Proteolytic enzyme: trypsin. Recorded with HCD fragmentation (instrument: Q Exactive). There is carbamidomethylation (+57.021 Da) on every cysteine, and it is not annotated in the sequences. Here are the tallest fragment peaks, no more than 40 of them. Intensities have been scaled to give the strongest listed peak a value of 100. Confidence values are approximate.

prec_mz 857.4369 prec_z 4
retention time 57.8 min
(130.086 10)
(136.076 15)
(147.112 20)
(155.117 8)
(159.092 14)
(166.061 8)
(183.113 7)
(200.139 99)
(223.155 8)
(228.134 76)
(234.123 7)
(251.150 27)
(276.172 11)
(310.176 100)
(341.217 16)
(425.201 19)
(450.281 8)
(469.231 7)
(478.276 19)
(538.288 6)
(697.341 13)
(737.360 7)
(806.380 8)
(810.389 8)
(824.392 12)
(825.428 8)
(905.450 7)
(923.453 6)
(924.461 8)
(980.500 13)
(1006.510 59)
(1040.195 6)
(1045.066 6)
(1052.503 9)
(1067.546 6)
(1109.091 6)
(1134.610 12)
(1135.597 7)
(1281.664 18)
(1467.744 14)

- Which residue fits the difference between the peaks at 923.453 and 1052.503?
  Subtraction gives 129.050, which matches the residue mass of glutamate (E) (129.043).

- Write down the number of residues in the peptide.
  Residues: 29.

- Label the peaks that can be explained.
  130.09 y1-NH3
136.08 imm(Y)
147.11 y1
159.09 imm(W)
200.14 a2
223.16 int. IH-CO
228.13 b2
251.15 int. IH
276.17 int. FK
310.18 y2
341.22 b3
425.20 y3
450.28 a4
469.23 int. PEEL
478.28 b4
538.29 y4
697.34 int. PEELID
737.36 b7
806.38 b8-H2O
824.39 b8
905.45 b9-H2O
923.45 b9
924.46 b9 13C
980.50 b18(2+)
1006.51 y8
1052.50 b10
1109.09 y17(2+)
1134.61 y9
1135.60 y18-H2O(2+)
1281.66 y10
1467.74 y11

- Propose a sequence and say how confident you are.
  NIIHGSDSVESAEKEIHLWFKPEELIDYK [secure, 99%]

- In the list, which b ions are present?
  b2, b3, b4, b7, b8, b9, b10 and b18.

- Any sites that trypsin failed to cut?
  It contains 1, located after K14.

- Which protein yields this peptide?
  Nucleoside diphosphate kinase B (Nme2, Q01768), residues 115 to 143; the same sequence is also encoded elsewhere (other genes: 1).

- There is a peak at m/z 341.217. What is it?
  That's b3 at m/z 341.217, in other words the first 3 residues (NII), charge 1+.